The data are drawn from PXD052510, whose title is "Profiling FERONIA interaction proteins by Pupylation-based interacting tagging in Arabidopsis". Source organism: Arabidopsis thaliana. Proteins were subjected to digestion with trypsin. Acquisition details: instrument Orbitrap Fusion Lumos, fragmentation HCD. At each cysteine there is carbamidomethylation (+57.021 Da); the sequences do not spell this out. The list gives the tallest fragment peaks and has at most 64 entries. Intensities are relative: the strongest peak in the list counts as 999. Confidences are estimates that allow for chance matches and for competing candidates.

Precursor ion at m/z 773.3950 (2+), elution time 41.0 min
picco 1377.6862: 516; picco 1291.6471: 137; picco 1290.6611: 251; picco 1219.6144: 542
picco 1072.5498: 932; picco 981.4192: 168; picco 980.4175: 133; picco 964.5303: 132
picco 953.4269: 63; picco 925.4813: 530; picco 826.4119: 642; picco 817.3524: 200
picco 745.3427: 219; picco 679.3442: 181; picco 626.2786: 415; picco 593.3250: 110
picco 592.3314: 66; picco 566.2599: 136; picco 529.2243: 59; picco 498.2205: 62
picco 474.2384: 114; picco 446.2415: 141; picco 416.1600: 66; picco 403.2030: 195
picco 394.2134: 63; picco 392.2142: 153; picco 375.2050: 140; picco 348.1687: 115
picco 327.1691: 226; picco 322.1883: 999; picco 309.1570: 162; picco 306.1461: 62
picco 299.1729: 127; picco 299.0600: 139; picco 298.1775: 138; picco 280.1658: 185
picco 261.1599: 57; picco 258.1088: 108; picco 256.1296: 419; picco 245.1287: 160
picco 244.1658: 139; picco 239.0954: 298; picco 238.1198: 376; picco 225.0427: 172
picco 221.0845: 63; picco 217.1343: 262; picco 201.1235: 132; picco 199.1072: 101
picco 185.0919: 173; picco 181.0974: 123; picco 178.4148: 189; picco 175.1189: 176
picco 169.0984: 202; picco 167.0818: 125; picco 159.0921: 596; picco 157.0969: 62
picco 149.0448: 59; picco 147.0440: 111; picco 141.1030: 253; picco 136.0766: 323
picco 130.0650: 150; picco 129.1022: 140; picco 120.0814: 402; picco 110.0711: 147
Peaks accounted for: 120.08 = immonium F; 141.10 = a2; 157.10 = internal PS-CO; 167.08 = internal PS-H2O; 169.10 = b2; 175.12 = y1; 185.09 = internal PS; 238.12 = b3-H2O; 256.13 = b3; 261.16 = internal FL; 299.17 = a4; 306.15 = internal SAF; 309.16 = b4-H2O; 322.19 = y2; 327.17 = b4; 394.21 = internal FFV; 446.24 = a5; 474.24 = b5; 566.26 = y4; 679.34 = y5; 826.41 = y6; 925.48 = y7; 1072.55 = y8; 1219.61 = y9; 1290.66 = y10; 1377.69 = y11
Top candidate: APSAFFVFLEDFR 99%
Modifications: none; Formula: C76H104N16O19; Calculated mass: 1544.7664 Da; Precursor error: +5.9 ppm; Share of listed intensity explained: 56%; Bond coverage: 10 of 12; Precursor neutral mass: 1544.775 Da; Order not fixed by the main ion series: A1-P2, E10-D11